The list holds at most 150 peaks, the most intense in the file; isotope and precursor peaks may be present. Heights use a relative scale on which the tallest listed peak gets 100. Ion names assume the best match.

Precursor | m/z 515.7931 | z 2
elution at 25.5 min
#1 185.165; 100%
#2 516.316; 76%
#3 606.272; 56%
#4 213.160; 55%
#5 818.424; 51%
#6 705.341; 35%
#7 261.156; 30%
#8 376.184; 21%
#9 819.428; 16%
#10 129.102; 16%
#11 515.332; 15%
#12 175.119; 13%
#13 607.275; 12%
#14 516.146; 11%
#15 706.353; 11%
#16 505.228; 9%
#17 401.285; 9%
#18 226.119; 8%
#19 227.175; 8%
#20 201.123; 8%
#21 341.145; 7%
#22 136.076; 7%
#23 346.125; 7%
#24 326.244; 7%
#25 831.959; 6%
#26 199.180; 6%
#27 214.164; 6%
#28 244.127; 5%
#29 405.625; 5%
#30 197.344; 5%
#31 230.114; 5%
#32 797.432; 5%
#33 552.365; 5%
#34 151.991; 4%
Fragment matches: 129.102 [y1-H2O], 185.165 [a2], 199.180 [internal-LL-CO], 201.123 [internal-VT], 213.160 [b2], 214.164 [b2 13C], 227.175 [internal-LL], 244.127 [y2-NH3], 261.156 [y2], 326.244 [b3], 346.125 [internal-TED], 376.184 [y3], 505.228 [y4], 606.272 [y5], 607.275 [y5 13C], 705.341 [y6], 818.424 [y7], 819.428 [y7 13C]
Sequence: VLLVTEDNK (99%)
Modified residues: none | Calculated monoisotopic mass: 1029.5706 Da | Precursor error: +1.0 ppm | Share of listed intensity explained: 70% | Cleavages seen: 6 of 8 | Precursor neutral mass: 1029.572 Da

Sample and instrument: Proteins were proteolysed with trypsin. Measured on Q Exactive HF (HCD).